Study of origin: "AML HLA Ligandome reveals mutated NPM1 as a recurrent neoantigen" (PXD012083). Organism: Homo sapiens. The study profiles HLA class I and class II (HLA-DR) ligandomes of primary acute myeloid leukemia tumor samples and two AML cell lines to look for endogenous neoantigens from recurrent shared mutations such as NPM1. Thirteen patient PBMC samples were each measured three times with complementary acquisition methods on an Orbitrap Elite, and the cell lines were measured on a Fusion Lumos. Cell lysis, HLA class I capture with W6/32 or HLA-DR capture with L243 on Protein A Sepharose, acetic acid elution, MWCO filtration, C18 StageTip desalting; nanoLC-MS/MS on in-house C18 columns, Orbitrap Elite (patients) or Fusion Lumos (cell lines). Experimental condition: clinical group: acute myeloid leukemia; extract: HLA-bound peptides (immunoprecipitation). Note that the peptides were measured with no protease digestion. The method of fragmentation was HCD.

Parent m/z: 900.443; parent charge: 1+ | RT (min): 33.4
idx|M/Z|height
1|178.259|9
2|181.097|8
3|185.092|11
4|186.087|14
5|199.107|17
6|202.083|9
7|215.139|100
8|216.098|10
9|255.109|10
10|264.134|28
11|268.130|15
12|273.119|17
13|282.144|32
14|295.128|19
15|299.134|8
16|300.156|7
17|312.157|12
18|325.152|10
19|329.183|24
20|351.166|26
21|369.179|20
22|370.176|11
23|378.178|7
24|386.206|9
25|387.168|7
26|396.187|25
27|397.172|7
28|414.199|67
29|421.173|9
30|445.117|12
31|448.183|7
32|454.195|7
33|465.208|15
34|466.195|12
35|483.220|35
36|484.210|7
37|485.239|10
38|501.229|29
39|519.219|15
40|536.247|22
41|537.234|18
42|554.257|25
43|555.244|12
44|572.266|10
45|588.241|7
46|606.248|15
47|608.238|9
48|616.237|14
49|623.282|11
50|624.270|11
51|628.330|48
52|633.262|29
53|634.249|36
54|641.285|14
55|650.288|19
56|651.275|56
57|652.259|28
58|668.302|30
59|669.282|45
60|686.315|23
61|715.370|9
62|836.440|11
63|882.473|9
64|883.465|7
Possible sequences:
1. ANSPTTNPV | near certain, 99%
Mods: none
Elemental formula: C37H61N11O15
Explained intensity: 40%
Bonds covered: 5 of 8
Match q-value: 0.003
Stretches of unproven order: A1-N2, P8-V9
Identified fragments: y2 215.139; y3 329.183; y6 628.330; y7 715.370; b2 186.087; b3 273.119; b4 370.176; b6 572.266; b7 686.315; b5-NH3 454.195; b6-H2O 554.257; b6-NH3 555.244; b7-H2O 668.302; b7-NH3 669.282; internal-PTT-H2O 282.144; internal-NSP 299.134; internal-PTT 300.156; internal-PTTN 414.199